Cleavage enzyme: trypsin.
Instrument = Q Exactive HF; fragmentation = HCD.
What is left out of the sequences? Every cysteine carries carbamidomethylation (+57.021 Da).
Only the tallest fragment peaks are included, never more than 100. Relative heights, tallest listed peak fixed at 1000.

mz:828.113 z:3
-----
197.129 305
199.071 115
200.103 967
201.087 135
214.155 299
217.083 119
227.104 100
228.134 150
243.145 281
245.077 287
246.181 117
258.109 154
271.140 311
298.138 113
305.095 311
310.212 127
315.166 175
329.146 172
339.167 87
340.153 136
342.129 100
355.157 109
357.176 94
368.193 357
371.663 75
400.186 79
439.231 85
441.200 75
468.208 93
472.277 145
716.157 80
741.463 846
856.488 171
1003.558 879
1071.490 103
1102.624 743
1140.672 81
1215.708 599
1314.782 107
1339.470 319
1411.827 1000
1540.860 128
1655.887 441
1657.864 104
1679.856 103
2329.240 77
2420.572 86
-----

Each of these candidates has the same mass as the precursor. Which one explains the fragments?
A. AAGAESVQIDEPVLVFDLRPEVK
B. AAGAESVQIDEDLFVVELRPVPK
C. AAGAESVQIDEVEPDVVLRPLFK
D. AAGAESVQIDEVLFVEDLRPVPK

The answer is A, AAGAESVQIDEPVLVFDLRPEVK.

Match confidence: near certain, 99%
Explained peaks: 197.129: internal PV, 199.071: internal ES-H2O, 200.103: b3, 201.087: internal AE, 217.083: internal ES, 227.104: internal EP, 228.134: internal VQ, 243.145: a4, 245.077: internal DE, 246.181: y2, 258.109: internal GAE, 271.140: b4, 310.212: internal PVL, 315.166: internal SVQ, 329.146: internal AGAE, 342.129: internal DEP, 357.176: internal QID, 400.186: b5, 441.200: internal DEPV, 472.277: y4, 741.463: y6, 856.488: y7, 1003.558: y8, 1071.490: b11, 1102.624: y9, 1215.708: y10, 1314.782: y11, 1411.827: y12, 1540.860: y13, 1655.887: y14